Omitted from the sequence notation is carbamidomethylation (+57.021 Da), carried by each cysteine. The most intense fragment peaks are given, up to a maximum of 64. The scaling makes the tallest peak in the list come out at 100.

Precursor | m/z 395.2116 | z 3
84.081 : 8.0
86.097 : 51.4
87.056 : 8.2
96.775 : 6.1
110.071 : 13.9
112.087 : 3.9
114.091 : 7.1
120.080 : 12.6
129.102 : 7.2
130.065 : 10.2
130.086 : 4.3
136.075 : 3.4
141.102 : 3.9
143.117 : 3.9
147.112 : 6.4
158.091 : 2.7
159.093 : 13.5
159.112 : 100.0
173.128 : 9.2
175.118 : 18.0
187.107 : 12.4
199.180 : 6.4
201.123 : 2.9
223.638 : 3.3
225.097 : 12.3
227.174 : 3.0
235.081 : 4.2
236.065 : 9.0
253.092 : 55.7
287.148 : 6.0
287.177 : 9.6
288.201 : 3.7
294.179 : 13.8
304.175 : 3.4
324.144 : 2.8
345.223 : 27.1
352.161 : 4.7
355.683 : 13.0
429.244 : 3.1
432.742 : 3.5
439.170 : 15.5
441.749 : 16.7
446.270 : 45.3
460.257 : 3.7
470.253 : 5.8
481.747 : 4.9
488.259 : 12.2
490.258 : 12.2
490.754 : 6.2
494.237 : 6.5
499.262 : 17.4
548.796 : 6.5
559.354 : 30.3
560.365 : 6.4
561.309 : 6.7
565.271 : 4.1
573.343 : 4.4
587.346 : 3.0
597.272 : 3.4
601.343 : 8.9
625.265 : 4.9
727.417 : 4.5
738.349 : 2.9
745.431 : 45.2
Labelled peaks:
L/I immonium	86.097
H immonium	110.071
R-17 immonium	112.087
y1-17	158.091
W immonium	159.093
a2	159.112
y1	175.118
b2	187.107
y4^2	223.638
int DH-28	225.097
int DH	253.092
y2	288.201
int HW	324.144
y3	345.223
int VDH	352.161
y4-17	429.244
y7-18^2	432.742
int DHW	439.170
y7^2	441.749
y4	446.270
y8-18^2	490.258
y8-17^2	490.754
y8^2	499.262
y9^2	548.796
y5	559.354
a5	597.272
b5	625.265
y6-18	727.417
b6	738.349
y6	745.431
Putative peptide: SVDHWLTGLR
Conf.: 0.99
Also possible: none close
Modifications: none
Elemental formula: C53H82N16O15
Precursor error: -1.3 ppm
Order not shown by the fragments: none

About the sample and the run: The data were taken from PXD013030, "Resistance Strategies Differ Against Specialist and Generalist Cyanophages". Sample details: organism: Synechococcus; treatment: cyanophage infection. Digest: trypsin. Acquisition: HCD on Q Exactive.